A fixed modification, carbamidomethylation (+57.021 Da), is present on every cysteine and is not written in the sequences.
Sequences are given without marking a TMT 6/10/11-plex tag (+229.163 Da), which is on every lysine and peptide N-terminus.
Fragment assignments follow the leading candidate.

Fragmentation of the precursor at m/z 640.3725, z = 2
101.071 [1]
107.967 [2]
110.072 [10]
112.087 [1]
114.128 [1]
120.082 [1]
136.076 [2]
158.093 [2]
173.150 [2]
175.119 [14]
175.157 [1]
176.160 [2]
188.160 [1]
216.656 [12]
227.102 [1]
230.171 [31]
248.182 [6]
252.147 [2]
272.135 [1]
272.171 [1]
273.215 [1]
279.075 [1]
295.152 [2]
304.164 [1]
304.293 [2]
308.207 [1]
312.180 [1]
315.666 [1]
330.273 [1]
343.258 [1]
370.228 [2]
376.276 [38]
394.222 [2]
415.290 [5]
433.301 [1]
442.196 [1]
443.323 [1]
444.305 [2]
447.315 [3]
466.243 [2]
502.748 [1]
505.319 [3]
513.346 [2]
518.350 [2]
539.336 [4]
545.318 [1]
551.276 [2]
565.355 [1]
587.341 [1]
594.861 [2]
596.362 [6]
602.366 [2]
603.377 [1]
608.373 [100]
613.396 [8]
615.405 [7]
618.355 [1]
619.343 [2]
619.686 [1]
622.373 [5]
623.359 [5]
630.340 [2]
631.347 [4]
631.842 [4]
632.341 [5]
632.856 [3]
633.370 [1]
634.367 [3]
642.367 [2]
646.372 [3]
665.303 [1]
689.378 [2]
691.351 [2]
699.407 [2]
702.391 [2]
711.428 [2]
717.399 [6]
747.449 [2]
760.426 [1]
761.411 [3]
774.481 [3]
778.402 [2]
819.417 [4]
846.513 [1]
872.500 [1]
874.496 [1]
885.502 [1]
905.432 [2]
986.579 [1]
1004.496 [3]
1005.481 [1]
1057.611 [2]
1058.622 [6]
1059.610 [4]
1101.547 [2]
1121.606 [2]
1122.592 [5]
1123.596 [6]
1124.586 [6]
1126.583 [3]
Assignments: 376.276 y(1)+ | 505.319 y(2)+ | 634.367 y(3)+ | 747.449 y(4)+ | 846.513 y(5)+ | 646.372 b(4)+ | 370.228 b(2)-CH4SO+ | 711.428 b(5)-CH4SO+ | 608.373 precursor-CH4SO++ | 230.171 tag ion
What it could be:
#1 GM[Oxidation]VIEEK: 0.80
#2 something unlisted: 0.20

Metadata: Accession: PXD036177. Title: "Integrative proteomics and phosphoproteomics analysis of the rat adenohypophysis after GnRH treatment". The sample derives from Rattus norvegicus. Sample details: material: adenohypophysis; multiplexed conditions: negative control and GnRH (gonadorelin) treated. Proteins were proteolysed with trypsin. The measurements used Q Exactive HF as the mass spectrometer and HCD for fragmentation.